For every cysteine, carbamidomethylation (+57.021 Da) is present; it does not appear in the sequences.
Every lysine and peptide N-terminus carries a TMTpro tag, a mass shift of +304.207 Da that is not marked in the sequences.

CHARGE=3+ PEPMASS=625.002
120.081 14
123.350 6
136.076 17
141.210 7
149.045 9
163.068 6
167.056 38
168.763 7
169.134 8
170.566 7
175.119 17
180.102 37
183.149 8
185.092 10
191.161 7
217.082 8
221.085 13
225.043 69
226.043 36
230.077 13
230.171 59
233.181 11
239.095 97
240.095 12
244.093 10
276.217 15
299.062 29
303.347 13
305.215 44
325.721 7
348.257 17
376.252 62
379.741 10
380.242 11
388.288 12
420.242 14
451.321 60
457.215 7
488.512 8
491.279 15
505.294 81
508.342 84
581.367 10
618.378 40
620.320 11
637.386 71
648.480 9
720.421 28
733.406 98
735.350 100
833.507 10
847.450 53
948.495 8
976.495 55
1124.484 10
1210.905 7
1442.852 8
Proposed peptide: AELDNELM[Oxidation]EGK, secure, 99%
Intensity explained: 48%; Bonds covered: 9 of 10; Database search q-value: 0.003; Precursor neutral mass: 1871.984 Da; Stretches of unproven order: L7-M8
What each peak is:
120.081 14 unassigned
123.350 6 unassigned
136.076 17 unassigned
141.210 7 unassigned
149.045 9 unassigned
163.068 6 unassigned
167.056 38 unassigned
168.763 7 unassigned
169.134 8 unassigned
170.566 7 unassigned
175.119 17 unassigned
180.102 37 unassigned
183.149 8 unassigned
185.092 10 unassigned
191.161 7 unassigned
217.082 8 unassigned
221.085 13 unassigned
225.043 69 unassigned
226.043 36 unassigned
230.077 13 int. DN
230.171 59 unassigned
233.181 11 unassigned
239.095 97 unassigned
240.095 12 unassigned
244.093 10 int. NE
276.217 15 unassigned
299.062 29 unassigned
303.347 13 unassigned
305.215 44 tag ion
325.721 7 unassigned
348.257 17 a1
376.252 62 b1
379.741 10 unassigned
380.242 11 unassigned
388.288 12 unassigned
420.242 14 unassigned
451.321 60 y1
457.215 7 unassigned
488.512 8 unassigned
491.279 15 unassigned
505.294 81 b2
508.342 84 y2
581.367 10 unassigned
618.378 40 b3
620.320 11 unassigned
637.386 71 y3
648.480 9 unassigned
720.421 28 y4-CH4SO
733.406 98 b4
735.350 100 unassigned
833.507 10 y5-CH4SO
847.450 53 b5
948.495 8 a6
976.495 55 b6
1124.484 10 unassigned
1210.905 7 unassigned
1442.852 8 unassigned

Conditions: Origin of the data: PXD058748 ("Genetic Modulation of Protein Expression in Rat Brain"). Sample source (organism): Rattus norvegicus. Conditions of this sample: material: whole brain. The digesting enzyme was trypsin. Spectra were acquired by HCD fragmentation; the instrument was Orbitrap Fusion.